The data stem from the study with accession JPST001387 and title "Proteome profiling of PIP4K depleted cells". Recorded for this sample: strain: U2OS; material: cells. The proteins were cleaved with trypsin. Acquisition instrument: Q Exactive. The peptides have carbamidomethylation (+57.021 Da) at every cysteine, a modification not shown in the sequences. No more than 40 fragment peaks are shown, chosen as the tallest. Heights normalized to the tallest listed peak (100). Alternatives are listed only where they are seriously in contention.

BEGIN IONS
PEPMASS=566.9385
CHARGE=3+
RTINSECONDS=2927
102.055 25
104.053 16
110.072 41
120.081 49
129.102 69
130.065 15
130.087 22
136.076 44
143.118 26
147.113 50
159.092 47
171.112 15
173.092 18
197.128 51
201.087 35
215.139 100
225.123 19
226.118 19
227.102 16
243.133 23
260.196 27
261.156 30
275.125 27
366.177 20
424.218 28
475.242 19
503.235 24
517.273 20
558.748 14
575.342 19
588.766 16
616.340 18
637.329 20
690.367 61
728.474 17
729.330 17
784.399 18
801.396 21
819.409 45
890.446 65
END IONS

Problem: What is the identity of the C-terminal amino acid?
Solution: Lysine, K.

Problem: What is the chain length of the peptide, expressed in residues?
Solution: Its length is 13 residues.

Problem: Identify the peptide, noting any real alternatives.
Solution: LDHHPEWFNVYNK
Confidence in the match: high

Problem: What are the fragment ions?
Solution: 129.102 (y1-H2O), 147.113 (y1), 120.081 (F immonium), 159.092 (W immonium), 136.076 (Y immonium), 110.072 (H immonium), 261.156 (y2), 424.218 (y3), 102.055 (E immonium), 503.235 (b4), 130.087 (y1-NH3), 366.177 (b3), 637.329 (y5), 475.242 (a4), 784.399 (y6), 729.330 (b6), 588.766 (b9++)
Another precursor seems to contribute: ELAEDDSILK, 2+, precursor 566.79. Ions: 243.133 (b2), 260.196 (y2), 575.342 (y5), 690.367 (y6), 819.409 (y7), 890.446 (y8)